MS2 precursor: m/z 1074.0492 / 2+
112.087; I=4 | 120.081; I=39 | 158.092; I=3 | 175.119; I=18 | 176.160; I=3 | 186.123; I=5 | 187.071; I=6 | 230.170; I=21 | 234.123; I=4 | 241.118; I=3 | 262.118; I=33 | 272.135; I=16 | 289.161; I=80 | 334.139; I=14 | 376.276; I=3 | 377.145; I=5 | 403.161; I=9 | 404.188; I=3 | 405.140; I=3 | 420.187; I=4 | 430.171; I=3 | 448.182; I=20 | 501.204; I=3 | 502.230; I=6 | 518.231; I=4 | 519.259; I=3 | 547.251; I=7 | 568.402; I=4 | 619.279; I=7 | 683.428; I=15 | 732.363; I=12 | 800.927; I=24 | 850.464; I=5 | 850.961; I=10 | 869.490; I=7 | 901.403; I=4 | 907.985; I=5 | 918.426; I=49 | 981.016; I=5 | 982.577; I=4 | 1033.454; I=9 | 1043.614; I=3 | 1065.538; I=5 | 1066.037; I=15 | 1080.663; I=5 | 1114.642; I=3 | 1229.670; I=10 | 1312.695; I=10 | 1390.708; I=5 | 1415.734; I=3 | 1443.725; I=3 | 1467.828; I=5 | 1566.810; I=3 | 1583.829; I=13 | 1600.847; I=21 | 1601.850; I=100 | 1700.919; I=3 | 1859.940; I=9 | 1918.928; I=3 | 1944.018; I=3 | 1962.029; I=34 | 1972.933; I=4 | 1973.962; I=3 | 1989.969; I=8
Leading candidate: ADFNVPLK[TMT6plex]DGEITNDNR 99%
Theoretical neutral mass: 2146.0858 Da | Precursor mass error: -0.9 ppm | Backbone bonds with an ion: 13 of 16 | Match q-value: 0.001
Peak identities:
mz,ion
112.087,Imm-R-NH3
120.081,Imm-F
158.092,y1-NH3
175.119,y1
187.071,b2
230.170,cleaved tag
234.123,internal FN-CO
262.118,internal FN
272.135,y2-NH3
289.161,y2
334.139,b3
377.145,internal DFN
404.188,y3
420.187,a4
430.171,b4-H2O
448.182,b4
501.204,y4-NH3
518.231,y4
519.259,a5
547.251,b5
568.402,internal PLK[TMT6plex]
619.279,y5
683.428,internal PLK[TMT6plex]D
732.363,y6
800.927,y12 2+
850.464,y13 2+
869.490,internal PLK[TMT6plex]DGE
901.403,y8-NH3
918.426,y8
981.016,y15 2+
1033.454,y9
1065.538,precursor-NH3 2+
1114.642,b8
1229.670,b9
1390.708,y10
1415.734,b11
1583.829,y12-NH3
1600.847,y12

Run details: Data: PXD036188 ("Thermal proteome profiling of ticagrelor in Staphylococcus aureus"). The sample under study is from Staphylococcus aureus. Sample details: tmt mix: ticagrelor doses and temperatures (2D thermal proteome profiling). Cleavage enzyme: trypsin. The spectra were recorded on Q Exactive.